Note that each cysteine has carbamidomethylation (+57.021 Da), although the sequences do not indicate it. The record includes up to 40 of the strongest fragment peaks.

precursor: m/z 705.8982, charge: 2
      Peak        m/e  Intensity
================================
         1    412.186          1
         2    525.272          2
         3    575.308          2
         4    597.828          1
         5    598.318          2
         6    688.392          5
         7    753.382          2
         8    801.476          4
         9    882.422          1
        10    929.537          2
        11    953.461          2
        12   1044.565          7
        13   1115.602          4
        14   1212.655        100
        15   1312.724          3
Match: VVPADQLLDEALK (99%)
Modifications: none; Chemical formula: C63H107N15O21; Calculated monoisotopic mass: 1409.7766 Da; Measured neutral mass: 1409.782 Da
Peak labels: internal PADQ = 412.186 | internal PADQL = 525.272 | y5 = 575.308 | y11-18^2 = 597.828 | y11-17^2 = 598.318 | y6 = 688.392 | y7 = 801.476 | y8 = 929.537 | y9 = 1044.565 | y10 = 1115.602 | y11 = 1212.655

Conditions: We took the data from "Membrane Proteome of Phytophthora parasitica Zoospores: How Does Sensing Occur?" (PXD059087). The material is from Phytophthora nicotianae. Conditions of this sample: material: zoospore flagella membrane fraction; time: zoospore stage; medium: V8 liquid medium, then 2% water agar for 7 days, zoospores released in water; extract: membrane-enriched (Mem-PER), SDS-PAGE gel band in-gel tryptic digest. Proteins were subjected to digestion with trypsin. Run on timsTOF Pro.